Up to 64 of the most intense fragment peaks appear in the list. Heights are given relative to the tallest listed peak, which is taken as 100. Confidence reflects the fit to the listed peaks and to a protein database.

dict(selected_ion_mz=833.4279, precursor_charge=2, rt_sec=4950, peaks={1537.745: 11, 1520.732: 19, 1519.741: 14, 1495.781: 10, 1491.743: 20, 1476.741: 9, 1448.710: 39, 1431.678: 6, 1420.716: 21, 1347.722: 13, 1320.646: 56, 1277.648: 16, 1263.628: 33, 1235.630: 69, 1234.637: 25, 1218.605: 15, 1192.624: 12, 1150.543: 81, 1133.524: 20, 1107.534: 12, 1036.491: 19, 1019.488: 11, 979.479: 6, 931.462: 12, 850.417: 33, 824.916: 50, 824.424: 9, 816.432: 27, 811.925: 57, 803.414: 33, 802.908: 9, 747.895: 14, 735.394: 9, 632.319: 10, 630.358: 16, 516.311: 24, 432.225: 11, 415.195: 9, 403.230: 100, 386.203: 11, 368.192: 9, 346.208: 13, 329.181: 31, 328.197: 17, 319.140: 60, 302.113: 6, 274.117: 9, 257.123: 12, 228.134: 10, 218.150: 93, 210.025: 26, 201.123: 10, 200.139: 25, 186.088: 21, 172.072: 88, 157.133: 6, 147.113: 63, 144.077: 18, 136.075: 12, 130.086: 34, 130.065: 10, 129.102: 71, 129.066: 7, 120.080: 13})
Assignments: 147.11: y1, 218.15: y2, 346.21: y3, 403.23: y4, 516.31: y5, 630.36: y6, 816.43: y7, 931.46: y8, 1234.64: y10, 1347.72: y11, 747.90: y12²⁺, 172.07: b1, 319.14: b2, 432.23: b3, 735.39: b5, 850.42: b6, 1036.49: b7, 1150.54: b8, 1263.63: b9, 632.32: b9²⁺, 1320.65: b10, 1448.71: b11, 1519.74: b12, 129.10: y1-H2O, 130.09: y1-NH3, 200.14: y2-H2O, 201.12: y2-NH3, 328.20: y3-H2O, 329.18: y3-NH3, 386.20: y4-NH3, 302.11: b2-NH3, 415.20: b3-NH3, 1133.52: b8-NH3, 1431.68: b11-NH3, 144.08: a1, 1235.63: a9, 1420.72: a11, 1491.74: a12, 824.42: p-H2O²⁺, 824.92: p-NH3²⁺, 186.09: internal GQ, 228.13: internal NI, 257.12: internal GQA, 120.08: imm. F, 1520.73: b12 iso1
Possible peptides:
#1 (carb)-QFLFRDWNIGQAK, probability 90%
Modifications: carbamylation on the N-terminus | Elemental formula: C77H112N22O20 | Calculated monoisotopic mass: 1664.8423 Da | Explained intensity: 83% | Observed mass: 1664.841 Da | Order taken from the database: F4-R5

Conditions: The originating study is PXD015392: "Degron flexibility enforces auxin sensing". The sample material stems from Arabidopsis thaliana. Protein cleavage by trypsin. Instrument: Q Exactive Plus.